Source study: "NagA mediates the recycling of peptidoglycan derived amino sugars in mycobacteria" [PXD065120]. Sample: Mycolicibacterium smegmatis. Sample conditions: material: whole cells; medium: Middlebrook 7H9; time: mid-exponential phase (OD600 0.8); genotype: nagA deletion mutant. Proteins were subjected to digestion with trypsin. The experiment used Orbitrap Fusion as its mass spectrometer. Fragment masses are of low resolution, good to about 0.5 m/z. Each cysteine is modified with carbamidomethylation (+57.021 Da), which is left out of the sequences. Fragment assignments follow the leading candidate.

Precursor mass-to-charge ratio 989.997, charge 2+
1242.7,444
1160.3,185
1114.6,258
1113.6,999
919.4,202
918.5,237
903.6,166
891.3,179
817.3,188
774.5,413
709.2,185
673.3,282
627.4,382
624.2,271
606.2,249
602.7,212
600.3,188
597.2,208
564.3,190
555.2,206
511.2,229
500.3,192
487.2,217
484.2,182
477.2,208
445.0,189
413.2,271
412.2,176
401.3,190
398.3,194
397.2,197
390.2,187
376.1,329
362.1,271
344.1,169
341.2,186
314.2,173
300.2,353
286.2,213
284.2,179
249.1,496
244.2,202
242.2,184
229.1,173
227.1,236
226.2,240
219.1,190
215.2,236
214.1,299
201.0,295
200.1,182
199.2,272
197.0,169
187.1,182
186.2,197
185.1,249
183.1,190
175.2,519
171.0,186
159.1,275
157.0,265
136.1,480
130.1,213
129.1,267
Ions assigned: 175.2 y1 +R; 401.3 y3 +LL; 627.4 y5 +PE; 774.5 y6 +F; 903.6 y7 +E; 1113.6 y9 +PI; 1242.7 y10 +E; 249.1 b2 +TM(+15.99); 362.1 b3 +I; 477.2 b4 +D; 624.2 b5 +M(+15.99); 157.0 y1-H2O; 344.1 b3-H2O; 606.2 b5-H2O; 1114.6 y9 iso1
Ranked matches:
1. TM(+15.99)IDM(+15.99)IEPIEFPELLR, probability 99%
Modifications: oxidation on M2 and oxidation on M5 | Elemental formula: C88H143N19O28S2 | Calculated monoisotopic mass: 1977.9791 Da | Matched intensity: 33% | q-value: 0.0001 | Measured neutral mass: 1977.979 Da | Residues whose order the peaks leave open: T1-M2, P8-I9, P12-E13